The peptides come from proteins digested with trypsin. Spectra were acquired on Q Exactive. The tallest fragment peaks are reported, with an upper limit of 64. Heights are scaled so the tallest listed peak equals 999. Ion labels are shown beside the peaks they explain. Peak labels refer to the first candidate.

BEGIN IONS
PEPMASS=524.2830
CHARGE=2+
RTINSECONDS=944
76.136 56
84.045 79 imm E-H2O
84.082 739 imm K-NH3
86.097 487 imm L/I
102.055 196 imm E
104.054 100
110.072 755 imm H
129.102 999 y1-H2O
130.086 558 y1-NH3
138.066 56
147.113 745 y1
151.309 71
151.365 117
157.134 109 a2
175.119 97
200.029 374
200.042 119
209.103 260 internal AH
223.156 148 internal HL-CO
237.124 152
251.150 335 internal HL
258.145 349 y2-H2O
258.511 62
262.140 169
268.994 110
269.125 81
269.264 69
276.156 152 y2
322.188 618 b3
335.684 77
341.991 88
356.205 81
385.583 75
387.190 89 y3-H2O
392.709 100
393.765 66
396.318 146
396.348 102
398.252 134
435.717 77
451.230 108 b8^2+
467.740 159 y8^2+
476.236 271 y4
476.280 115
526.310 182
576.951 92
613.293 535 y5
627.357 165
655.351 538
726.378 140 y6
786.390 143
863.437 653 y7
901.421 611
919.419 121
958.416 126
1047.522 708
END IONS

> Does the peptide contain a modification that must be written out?
No reportable modification.

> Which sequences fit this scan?
LAHLHAEEK
Certainty: almost certain, 99%
Likely also present: RIQQEMDK [z=2] - y2 (262.140), b3 (398.252), b4 (526.310), b5 (655.351), b6 (786.390), b7 (901.421)